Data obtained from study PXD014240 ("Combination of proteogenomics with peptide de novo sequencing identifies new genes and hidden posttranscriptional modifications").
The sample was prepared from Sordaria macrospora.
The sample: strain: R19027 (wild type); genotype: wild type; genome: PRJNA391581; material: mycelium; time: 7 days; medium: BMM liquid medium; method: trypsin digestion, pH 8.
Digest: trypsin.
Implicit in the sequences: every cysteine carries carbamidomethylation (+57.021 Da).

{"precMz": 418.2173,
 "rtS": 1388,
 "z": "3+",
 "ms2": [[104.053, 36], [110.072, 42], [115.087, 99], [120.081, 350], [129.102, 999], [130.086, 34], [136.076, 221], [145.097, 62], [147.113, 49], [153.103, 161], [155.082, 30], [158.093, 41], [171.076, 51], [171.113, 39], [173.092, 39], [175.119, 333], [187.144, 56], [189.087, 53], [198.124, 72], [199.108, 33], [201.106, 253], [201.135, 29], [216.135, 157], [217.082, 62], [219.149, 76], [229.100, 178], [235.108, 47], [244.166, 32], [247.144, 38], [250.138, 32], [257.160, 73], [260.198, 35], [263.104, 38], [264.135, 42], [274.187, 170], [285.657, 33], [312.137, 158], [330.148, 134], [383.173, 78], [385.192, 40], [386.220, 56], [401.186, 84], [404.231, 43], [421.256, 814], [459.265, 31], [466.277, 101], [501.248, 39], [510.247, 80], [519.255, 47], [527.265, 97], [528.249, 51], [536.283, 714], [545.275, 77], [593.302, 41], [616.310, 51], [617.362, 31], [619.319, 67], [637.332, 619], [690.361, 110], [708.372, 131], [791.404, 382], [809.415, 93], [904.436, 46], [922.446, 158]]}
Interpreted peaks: 175.119: y1 +R, 274.187: y2 +V, 421.256: y3 +F, 536.283: y4 +D, 637.332: y5 +T, 708.372: y6 +A, 809.415: y7 +T, 519.255: y9++ +PM, 216.135: b2 +SK, 545.275: b5 +PMT, 616.310: b6 +A, 158.093: y1-NH3, 257.160: y2-NH3, 404.231: y3-NH3, 619.319: y5-H2O, 690.361: y6-H2O, 791.404: y7-H2O, 922.446: y8-H2O, 198.124: b2-H2O, 199.108: b2-NH3, 527.265: b5-H2O, 528.249: b5-NH3, 264.135: b5-H2O++, 145.097: internal TA-CO, 155.082: internal TA-H2O, 173.092: internal TA, 189.087: internal TD-CO, 201.106: internal PM-CO, 217.082: internal TD, 219.149: internal FV-CO, 229.100: internal PM, 235.108: internal DF-CO, 247.144: internal FV, 263.104: internal DF, 312.137: internal PMT-H2O, 330.148: internal PMT, 401.186: internal PMTA, 104.053: imm. M, 120.081: imm. F
Best candidate: SKPMTATDFVR
Assignment confidence: 95%
Competing matches: KSPMTATDFVR, probability 5%
Theoretical neutral mass: 1251.6282 Da; Precursor error: +1.5 ppm; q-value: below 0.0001; Protein: Uncharacterized protein (SMACR_07841, A0A8S8ZTC8); Residues: 453-463; Observed mass: 1251.630 Da